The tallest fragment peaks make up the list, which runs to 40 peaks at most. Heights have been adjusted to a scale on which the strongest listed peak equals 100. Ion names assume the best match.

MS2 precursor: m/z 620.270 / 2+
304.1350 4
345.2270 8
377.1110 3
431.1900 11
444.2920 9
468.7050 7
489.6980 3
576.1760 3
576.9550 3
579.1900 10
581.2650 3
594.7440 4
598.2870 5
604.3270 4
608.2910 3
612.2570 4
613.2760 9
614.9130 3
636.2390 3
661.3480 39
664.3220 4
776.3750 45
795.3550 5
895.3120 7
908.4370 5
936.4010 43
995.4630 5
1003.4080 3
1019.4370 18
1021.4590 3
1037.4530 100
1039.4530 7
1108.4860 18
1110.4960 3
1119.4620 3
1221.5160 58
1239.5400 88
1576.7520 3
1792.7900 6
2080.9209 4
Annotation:
- y3, 345.2270
- y4, 444.2920
- y5, 604.3270
- y6, 661.3480
- y7, 776.3750
- y8, 936.4010
- y8 2+, 468.7050
- y9, 1037.4530
- y10, 1108.4860
- b3, 304.1350
- b5, 579.1900
- b8, 895.3120
- y9-H2O, 1019.4370
- int. TC(+57.02)D, 377.1110
Hits:
1. MATC(+57.02)DGC(+57.02)VAVR: 99%
Formula: C47H82N16O17S3 | Calculated monoisotopic mass: 1238.5206 Da | Intensity explained: 56% | Backbone bonds with an ion: 8 of 10 | Precursor neutral mass: 1238.525 Da | Residues the ladder does not order: A9-R11

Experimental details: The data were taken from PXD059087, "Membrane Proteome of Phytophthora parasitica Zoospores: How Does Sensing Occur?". Organism of origin: Phytophthora nicotianae. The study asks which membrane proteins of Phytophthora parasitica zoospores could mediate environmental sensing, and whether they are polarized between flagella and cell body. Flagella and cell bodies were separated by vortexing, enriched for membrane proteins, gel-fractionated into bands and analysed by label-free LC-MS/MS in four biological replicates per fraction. Conditions of this sample: material: zoospore cell body membrane fraction; time: zoospore stage; medium: V8 liquid medium, then 2% water agar for 7 days, zoospores released in water; extract: membrane-enriched (Mem-PER), SDS-PAGE gel band in-gel tryptic digest. Digestion was done with trypsin. Instrument for these spectra: timsTOF Pro.